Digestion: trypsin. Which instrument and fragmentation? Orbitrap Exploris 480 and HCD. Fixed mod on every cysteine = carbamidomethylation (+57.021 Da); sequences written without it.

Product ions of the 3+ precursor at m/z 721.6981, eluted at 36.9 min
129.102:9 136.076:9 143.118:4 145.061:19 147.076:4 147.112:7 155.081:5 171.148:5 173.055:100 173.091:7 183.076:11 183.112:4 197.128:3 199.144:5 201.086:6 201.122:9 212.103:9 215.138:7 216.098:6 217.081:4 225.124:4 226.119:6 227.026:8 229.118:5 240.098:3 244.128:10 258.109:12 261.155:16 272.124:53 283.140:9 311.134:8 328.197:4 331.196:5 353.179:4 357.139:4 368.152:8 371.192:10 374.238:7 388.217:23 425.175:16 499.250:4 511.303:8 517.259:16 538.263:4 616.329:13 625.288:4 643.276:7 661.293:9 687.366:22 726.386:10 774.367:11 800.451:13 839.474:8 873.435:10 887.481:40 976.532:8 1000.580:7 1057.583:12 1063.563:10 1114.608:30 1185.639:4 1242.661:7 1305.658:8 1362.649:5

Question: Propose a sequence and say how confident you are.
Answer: (carb)-EVVDTTGLNQSHLSQHLNK - good

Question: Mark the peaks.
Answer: y1 = 147.11 | y2 = 261.16 | y3 = 374.24 | y4 = 511.30 | y6 = 726.39 | y7 = 839.47 | y8 = 976.53 | y9 = 1063.56 | y11 = 1305.66 | b1 = 173.06 | b2 = 272.12 | b3 = 371.19 | y1-H2O = 129.10 | b3-H2O = 353.18 | a1 = 145.06 | a2 = 244.13

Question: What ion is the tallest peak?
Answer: For m/z 173.055, the assignment is b1: the first residue (E), charge 1+.

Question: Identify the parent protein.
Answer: Hepatocyte nuclear factor 1-alpha (HNF1A, P20823), residues 132 to 150.